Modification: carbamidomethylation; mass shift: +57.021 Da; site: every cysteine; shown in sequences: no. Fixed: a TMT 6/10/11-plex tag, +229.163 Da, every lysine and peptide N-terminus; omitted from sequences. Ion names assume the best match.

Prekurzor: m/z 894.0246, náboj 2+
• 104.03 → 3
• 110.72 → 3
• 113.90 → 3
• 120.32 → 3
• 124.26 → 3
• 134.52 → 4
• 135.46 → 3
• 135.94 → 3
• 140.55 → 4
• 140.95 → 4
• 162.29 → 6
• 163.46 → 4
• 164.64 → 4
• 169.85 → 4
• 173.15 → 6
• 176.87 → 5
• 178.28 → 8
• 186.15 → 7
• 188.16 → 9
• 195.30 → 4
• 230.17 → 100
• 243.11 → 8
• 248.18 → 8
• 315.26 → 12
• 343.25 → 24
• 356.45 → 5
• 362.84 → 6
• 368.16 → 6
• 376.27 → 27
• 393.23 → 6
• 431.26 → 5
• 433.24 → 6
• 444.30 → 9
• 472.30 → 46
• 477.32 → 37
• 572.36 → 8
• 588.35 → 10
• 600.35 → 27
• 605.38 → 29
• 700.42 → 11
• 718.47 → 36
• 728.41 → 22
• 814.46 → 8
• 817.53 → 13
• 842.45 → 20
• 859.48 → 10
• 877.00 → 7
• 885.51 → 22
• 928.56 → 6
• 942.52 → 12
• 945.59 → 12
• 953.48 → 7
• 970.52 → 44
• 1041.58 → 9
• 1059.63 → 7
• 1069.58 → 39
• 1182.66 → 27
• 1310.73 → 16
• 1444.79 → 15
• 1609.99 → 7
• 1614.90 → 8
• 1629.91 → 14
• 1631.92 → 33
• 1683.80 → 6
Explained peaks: y1 at 376.27, y2 at 477.32, y3 at 605.38, y4 at 718.47, y5 at 817.53, y6 at 945.59, y7 at 1059.63, y10 at 1444.79, b1 at 343.25, b2 at 472.30, b3 at 600.35, b4 at 728.41, b5 at 842.45, b6 at 970.52, b7 at 1069.58, b8 at 1182.66, b9 at 1310.73, y3-17 at 588.35, y6-17 at 928.56, b6-17 at 953.48, a1 at 315.26, a2 at 444.30, a3 at 572.36, a4 at 700.42, a5 at 814.46, a6 at 942.52, a7 at 1041.58, p-17(2+) at 885.51, internal QN at 243.11, cleaved tag at 230.17
Best candidate: LEQQNQVLQTK (prob. 0.99)
Modifications: only the fixed ones
Calculated mass: 1786.0354 Da
Error: -0.4 ppm
Matched intensity: 75%
Neutral mass: 1786.035 Da
Cleavage: one end was not made by the enzyme
Order taken from the database: none

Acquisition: The biological material was derived from Mus musculus. The sample: strain: C57BL/6J; genotype: wild type. Digested with trypsin. Acquisition instrument: Orbitrap Fusion Lumos.